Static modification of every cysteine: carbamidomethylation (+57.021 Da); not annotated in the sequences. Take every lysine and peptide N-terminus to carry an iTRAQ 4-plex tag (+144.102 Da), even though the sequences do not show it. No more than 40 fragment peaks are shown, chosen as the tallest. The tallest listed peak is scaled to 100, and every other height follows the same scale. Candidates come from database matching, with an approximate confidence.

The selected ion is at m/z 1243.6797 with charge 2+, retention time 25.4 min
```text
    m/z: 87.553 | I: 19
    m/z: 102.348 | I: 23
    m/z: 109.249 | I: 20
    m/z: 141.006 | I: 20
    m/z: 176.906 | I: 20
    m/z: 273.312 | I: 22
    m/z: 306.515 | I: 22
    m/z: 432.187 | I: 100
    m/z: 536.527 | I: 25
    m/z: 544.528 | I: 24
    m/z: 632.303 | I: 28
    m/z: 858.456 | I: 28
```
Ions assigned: 432.187 -> b3 +DGD, 632.303 -> b5 +IS, 858.456 -> b7 +IL
Proposed sequence: DGDISILELNVTLPEAEELK
Match probability: 60%

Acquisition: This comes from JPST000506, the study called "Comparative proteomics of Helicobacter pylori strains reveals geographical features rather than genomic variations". Recorded for this sample: organism: Helicobacter pylori. Enzyme: trypsin.